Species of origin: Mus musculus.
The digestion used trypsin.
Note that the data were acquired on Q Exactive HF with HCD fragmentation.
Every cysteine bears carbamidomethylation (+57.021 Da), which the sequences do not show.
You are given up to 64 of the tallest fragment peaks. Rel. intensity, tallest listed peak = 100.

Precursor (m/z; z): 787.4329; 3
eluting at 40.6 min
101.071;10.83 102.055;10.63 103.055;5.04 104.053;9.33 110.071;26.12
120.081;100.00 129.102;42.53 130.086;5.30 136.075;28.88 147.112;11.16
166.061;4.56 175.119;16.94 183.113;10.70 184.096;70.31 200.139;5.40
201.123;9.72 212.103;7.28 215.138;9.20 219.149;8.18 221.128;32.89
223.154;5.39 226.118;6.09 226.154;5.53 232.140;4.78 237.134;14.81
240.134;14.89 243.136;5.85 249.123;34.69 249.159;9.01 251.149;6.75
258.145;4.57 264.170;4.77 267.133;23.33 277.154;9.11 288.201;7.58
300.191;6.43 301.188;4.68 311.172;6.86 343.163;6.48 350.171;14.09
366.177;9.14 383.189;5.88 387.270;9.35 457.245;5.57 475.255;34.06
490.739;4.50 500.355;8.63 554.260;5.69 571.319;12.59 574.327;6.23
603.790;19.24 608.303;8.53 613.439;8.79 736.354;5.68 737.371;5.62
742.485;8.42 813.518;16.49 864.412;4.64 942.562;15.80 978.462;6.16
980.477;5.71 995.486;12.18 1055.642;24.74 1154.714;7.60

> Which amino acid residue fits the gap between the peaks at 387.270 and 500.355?
The spacing of 113.085 matches leucine or isoleucine (L/I), whose residue mass is 113.084.

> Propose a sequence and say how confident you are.
VHELEQQNK[Succinyl]VLEAELLVLR
Confidence: very high

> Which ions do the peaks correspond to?
175.12 y1+, 288.20 y2+, 387.27 y3+, 500.36 y4+, 613.44 y5+, 742.49 y6+, 813.52 y7+, 942.56 y8+, 1055.64 y9+, 1154.71 y10+, 237.13 b2+, 366.18 b3+, 240.13 b4++, 608.30 b5+, 864.41 b7+, 978.46 b8+, 603.79 b9++, 101.07 immonium Q, 102.06 immonium E, 110.07 immonium H

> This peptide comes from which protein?
Neurofilament light polypeptide (Nefl, P08551), residues 108 to 126.

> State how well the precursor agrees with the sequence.
The m/z calculates to 787.4322, so the error is +0.9 ppm.

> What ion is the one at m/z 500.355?
It is y4+ at m/z 500.355: the last 4 residues (LVLR), charge 1+.